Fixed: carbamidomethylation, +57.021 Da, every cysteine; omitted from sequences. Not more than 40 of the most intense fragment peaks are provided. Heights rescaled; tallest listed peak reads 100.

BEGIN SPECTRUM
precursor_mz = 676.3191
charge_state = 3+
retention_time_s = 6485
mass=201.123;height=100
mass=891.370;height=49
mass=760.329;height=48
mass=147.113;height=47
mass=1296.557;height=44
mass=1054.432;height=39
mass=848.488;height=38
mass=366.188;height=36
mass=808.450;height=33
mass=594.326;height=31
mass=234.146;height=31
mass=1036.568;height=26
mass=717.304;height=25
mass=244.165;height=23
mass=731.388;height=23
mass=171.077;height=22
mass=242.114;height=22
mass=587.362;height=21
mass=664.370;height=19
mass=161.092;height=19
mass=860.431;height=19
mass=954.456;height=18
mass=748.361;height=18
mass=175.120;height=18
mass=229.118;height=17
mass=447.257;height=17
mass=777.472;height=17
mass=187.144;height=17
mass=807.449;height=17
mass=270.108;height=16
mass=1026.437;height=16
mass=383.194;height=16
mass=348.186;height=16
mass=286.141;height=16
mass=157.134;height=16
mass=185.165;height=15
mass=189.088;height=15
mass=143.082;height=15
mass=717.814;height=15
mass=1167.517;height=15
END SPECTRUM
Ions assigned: y1 at 147.113, y2 at 234.146, y3 at 348.186, y4 at 447.257, y5 at 594.326, b11²⁺ at 717.304, y6 at 731.388, b6 at 760.329, y7 at 860.431, b7 at 891.370, a8 at 1026.437, b8 at 1054.432, b9 at 1167.517, b10 at 1296.557
Interpretation: VMRDEEMYLEHFVNSK
Assignment confidence: 99%
Bond coverage: 10 of 15
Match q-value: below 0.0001
From protein: adenosine deaminase (adah-1, H2KYI5)
Location: 275-290
Taxon: Caenorhabditis elegans
Observed mass: 2025.935 Da

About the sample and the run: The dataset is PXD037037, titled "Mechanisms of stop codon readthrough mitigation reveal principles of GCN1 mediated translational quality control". Organisms in this study: Caenorhabditis elegans and Homo sapiens. For digestion, trypsin was used. MS instrument: Q Exactive HF | fragmentation: HCD.